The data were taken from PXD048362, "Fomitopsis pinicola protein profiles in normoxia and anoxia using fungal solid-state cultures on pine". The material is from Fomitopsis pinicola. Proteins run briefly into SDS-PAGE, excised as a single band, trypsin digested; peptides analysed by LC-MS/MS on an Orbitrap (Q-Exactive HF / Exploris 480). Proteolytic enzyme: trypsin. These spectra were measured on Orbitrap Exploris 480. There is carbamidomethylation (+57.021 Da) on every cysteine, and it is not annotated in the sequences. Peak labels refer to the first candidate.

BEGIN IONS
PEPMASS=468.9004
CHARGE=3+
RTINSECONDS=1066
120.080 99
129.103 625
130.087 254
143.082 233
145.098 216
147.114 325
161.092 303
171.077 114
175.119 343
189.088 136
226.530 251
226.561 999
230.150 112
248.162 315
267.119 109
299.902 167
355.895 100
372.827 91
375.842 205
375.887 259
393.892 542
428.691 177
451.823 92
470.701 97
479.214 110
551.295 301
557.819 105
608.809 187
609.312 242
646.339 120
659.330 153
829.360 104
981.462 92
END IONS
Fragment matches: 147.11 -> y1 | 248.16 -> y2 | 551.30 -> y9 2+ | 608.81 -> y10 2+ | 659.33 -> y11 2+ | 189.09 -> b2 | 129.10 -> y1-H2O | 130.09 -> y1-NH3 | 230.15 -> y2-H2O | 171.08 -> b2-H2O | 161.09 -> a2 | 120.08 -> imm(F) | 609.31 -> y10 2+ 13C
Best candidate: STDGHRFDQLTK
How sure: probable
Other possibilities: n/a
Molecular formula: C59H93N19O21
Monoisotopic mass: 1403.6793 Da
Bond coverage: 5 of 11
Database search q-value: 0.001
From protein: FACT complex subunit (FOMPIDRAFT_1163429, S8FPE1)
Protein positions: 632-643
Order not fixed by the main ion series: G4-L10